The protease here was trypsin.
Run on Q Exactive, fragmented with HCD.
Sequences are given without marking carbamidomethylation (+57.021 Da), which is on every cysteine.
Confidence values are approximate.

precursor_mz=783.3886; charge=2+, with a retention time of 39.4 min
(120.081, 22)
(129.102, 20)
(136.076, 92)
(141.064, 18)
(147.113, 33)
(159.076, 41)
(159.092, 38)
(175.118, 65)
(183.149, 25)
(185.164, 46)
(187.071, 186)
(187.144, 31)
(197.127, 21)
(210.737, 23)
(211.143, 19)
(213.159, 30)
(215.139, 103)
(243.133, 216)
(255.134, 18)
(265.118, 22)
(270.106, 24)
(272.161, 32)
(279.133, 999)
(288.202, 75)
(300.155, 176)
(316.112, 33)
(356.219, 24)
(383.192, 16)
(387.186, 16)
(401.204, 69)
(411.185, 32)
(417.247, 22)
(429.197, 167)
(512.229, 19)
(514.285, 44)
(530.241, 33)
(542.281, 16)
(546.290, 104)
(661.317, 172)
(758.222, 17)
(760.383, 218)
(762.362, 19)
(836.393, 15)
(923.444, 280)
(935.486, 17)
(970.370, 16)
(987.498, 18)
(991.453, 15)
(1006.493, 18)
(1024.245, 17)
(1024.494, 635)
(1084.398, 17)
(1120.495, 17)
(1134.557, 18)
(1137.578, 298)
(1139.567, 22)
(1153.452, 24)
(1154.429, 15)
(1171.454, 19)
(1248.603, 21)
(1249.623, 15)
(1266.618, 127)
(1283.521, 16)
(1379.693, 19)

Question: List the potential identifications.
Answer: GELEITYVDEELR [very high]

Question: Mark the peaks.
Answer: 136.08 (Y immonium), 159.08 (a2), 175.12 (y1), 187.07 (b2), 187.14 (internal IT-CO), 197.13 (internal IT-H2O), 215.14 (internal IT), 243.13 (internal EL), 265.12 (internal TY), 272.16 (a3), 288.20 (y2), 300.16 (b3), 356.22 (internal LEI), 401.20 (a4), 411.19 (b4-H2O), 417.25 (y3), 429.20 (b4), 514.29 (a5), 542.28 (b5), 546.29 (y4), 661.32 (y5), 760.38 (y6), 923.44 (y7), 1024.49 (y8), 1137.58 (y9), 1248.60 (y10-H2O), 1266.62 (y10), 1379.69 (y11)

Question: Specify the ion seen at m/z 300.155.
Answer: The annotation at m/z 300.155 is b3, which stands for the first 3 residues (GEL), charge 1+.

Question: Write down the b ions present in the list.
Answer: b2, b3, b4 and b5.

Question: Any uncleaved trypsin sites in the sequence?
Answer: No, none.